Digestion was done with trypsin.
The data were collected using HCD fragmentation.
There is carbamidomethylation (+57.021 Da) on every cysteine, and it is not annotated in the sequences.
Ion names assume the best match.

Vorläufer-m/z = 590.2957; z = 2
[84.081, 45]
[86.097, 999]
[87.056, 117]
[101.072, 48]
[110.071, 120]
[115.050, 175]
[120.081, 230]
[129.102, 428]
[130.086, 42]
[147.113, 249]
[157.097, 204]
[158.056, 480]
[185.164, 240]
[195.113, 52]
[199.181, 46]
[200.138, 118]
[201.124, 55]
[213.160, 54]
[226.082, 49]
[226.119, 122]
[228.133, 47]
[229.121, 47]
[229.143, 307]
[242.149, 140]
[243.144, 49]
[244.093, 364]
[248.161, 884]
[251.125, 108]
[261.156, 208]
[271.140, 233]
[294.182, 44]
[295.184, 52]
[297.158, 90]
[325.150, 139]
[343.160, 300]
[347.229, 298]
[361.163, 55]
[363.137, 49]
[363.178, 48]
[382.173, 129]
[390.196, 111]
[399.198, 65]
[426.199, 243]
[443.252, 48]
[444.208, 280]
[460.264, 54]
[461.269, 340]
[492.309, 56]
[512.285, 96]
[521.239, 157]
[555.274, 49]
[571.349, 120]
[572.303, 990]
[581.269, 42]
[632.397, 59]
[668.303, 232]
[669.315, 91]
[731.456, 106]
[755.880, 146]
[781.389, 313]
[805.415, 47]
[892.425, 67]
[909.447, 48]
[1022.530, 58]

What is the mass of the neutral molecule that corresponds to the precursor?
1178.577 Da [(m/z − 1.00728) × 2].

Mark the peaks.
147.113 = y1, 261.156 = y2, 390.196 = y3, 521.239 = y4, 668.303 = y5, 781.389 = y6, 909.447 = y7, 1022.530 = y8, 158.056 = b1, 271.140 = b2, 399.198 = b3, 512.285 = b4, 129.102 = y1-H2O, 130.086 = y1-NH3, 892.425 = y7-NH3, 382.173 = b3-NH3, 243.144 = a2, 84.081 = immonium K-NH3, 86.097 = immonium L/I, 87.056 = immonium N, 101.072 = immonium Q, 120.081 = immonium F

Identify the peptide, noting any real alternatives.
(carb)-NLQLFMENK, 0.99